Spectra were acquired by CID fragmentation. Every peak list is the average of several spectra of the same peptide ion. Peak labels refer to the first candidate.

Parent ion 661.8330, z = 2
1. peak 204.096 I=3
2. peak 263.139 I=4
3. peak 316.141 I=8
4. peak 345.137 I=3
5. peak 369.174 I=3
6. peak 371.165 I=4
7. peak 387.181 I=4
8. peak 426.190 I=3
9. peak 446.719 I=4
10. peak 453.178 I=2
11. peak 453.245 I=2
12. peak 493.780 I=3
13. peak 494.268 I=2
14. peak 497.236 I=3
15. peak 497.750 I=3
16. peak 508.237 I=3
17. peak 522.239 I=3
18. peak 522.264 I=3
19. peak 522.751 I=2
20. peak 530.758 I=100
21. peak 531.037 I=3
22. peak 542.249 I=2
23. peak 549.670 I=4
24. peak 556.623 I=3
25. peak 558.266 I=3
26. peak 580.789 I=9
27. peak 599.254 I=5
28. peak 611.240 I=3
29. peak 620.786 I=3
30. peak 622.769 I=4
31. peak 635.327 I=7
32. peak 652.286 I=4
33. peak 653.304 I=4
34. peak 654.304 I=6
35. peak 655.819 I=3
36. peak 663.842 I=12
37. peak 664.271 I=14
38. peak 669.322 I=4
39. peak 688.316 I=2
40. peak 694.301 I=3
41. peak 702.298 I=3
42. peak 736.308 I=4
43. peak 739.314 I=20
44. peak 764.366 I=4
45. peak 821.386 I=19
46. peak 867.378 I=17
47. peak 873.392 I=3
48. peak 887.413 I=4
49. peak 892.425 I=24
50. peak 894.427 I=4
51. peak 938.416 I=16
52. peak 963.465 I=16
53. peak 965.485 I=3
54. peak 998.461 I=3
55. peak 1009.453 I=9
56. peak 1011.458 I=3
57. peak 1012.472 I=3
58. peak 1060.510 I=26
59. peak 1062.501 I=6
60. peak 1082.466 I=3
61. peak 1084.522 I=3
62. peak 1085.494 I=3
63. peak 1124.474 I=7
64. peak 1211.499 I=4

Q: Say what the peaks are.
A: 635.327 -> y6; 764.366 -> y7 +E; 821.386 -> y8 +G; 892.425 -> y9 +A; 446.719 -> y9++; 963.465 -> y10 +A; 1060.510 -> y11 +P; 530.758 -> y11++; 263.139 -> b2 +YV; 688.316 -> b7; 887.413 -> b9 +AQ; 522.239 -> y11-NH3++; 653.304 -> precursor-NH3++; 426.190 -> internal-PAAGE; 497.236 -> internal-PAAGEA

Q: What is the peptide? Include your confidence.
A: YVPAAGEAQSTTK, confident

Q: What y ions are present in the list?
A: y6, y7, y8, y9, y10 and y11.

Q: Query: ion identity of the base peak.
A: m/z 530.758 is identified as y11++, representing the last 11 residues (PAAGEAQSTTK), charge 2+.

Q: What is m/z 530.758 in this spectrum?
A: m/z 530.758 is y11++: the last 11 residues (PAAGEAQSTTK), charge 2+.